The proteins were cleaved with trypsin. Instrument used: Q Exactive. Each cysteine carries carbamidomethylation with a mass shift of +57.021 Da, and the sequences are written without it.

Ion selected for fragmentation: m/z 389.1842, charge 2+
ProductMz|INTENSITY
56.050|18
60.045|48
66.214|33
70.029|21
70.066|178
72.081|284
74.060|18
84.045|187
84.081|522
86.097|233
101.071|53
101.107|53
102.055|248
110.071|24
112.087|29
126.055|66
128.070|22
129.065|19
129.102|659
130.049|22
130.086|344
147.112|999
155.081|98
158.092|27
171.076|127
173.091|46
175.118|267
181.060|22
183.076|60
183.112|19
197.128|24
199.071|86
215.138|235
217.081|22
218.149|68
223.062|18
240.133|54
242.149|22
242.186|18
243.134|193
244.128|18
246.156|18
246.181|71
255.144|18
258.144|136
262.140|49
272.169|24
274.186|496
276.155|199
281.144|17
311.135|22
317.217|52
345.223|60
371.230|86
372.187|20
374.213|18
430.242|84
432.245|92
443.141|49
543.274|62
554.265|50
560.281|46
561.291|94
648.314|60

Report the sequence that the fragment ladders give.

Charge 2+ and m/z 389.1842 put the neutral mass of the precursor at 776.354 Da.

y fragments, read from the C-terminus, starting with one water and one proton (19.018):
y1 147.112: +128.094 = K
y2 246.181: +99.069 = V
y3 317.217: +71.036 = A
y4 432.245: +115.028 = D
y5 561.291: +129.046 = E
y6 648.314: +87.023 = S
Beyond the last y ion, up to the whole peptide (MH+): 129.05 = E

The match is the peptide ESEDAVK. Its calculated mass is 776.355 Da.

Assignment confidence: 0.99
Marked peaks: 147.112 (y1) | 246.181 (y2) | 317.217 (y3) | 432.245 (y4) | 561.291 (y5) | 281.144 (y5++) | 648.314 (y6) | 217.081 (b2) | 129.102 (y1-H2O) | 130.086 (y1-NH3) | 543.274 (y5-H2O) | 199.071 (b2-H2O) | 443.141 (b4-H2O) | 102.055 (a1) | 60.045 (imm(S)) | 72.081 (imm(V)) | 84.045 (imm(E-H2O)) | 84.081 (imm(K-NH3)) | 101.107 (imm(K))